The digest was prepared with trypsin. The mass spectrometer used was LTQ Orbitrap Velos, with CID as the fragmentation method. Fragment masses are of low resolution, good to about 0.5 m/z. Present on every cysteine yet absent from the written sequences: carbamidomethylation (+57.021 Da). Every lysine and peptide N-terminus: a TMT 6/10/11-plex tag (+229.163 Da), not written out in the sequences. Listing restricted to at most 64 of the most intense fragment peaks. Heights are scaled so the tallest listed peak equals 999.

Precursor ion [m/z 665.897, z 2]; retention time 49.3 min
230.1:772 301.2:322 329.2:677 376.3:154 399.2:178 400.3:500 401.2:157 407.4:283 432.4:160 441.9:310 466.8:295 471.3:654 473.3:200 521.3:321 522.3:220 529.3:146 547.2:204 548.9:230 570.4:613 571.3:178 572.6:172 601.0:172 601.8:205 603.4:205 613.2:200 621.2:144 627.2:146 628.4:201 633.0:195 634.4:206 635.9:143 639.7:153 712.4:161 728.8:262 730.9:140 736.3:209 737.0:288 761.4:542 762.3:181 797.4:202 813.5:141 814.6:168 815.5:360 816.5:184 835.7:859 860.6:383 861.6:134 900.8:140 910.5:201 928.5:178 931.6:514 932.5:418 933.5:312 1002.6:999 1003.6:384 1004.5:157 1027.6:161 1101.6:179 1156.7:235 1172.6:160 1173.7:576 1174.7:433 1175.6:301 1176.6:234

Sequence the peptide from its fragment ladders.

Precursor: m/z 665.897; charge: 2+; neutral mass: 1329.779 Da.

Series: y; read from: C-terminus; start: water plus a proton (19.018):
y(n) 603.4: +584.4 = an unassigned stretch
y(n) 761.4: +158.0 = a gap, perhaps A + S, or G + T
y(n) 860.6: +99.2 = V
y(n) 931.6: +71.0 = A
y(n) 1002.6: +71.0 = A
Spacing between the final y ion and MH+: 328.2 = V with the terminal +229.16

b series | from N-terminus | start H+ (1.007):
b1 329.2: +328.2 = V with the terminal +229.16
b2 400.3: +71.1 = A
b3 471.3: +71.0 = A
b4 570.4: +99.1 = V
b(n) 815.5: +245.1 = a gap, perhaps M + N
b(n) 928.5: +113.0 = L/I
b(n) 1027.6: +99.1 = V
b(n) 1156.7: +129.1 = E
Delta mass, final b ion to full peptide (MH+ minus water): 156.1 = R

The complement of y 603.4 lies 87.1 from b 815.5: S

So far the sequence reads VAAV(158.0 Da)SLVER, with masses in place of the unread parts. Any L could be I.

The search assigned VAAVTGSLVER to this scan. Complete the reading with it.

TG weighs 158.069, for the gap of 158.0.
Calculated mass 1329.782 Da; observed 1329.779 Da.

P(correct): 0.99
Fragment ions: 603.4 = y5, 761.4 = y7 +TG, 860.6 = y8 +V, 931.6 = y9 +A, 1002.6 = y10 +A, 329.2 = b1 +V, 400.3 = b2 +A, 471.3 = b3 +A, 570.4 = b4 +V, 815.5 = b7 +TGS, 928.5 = b8 +L, 1027.6 = b9 +V, 1156.7 = b10 +E, 910.5 = b8-18, 301.2 = a1, 401.2 = b2 iso1, 571.3 = b4 iso1, 762.3 = y7 iso1, 816.5 = b7 iso1, 861.6 = y8 iso1, 1003.6 = y10 iso1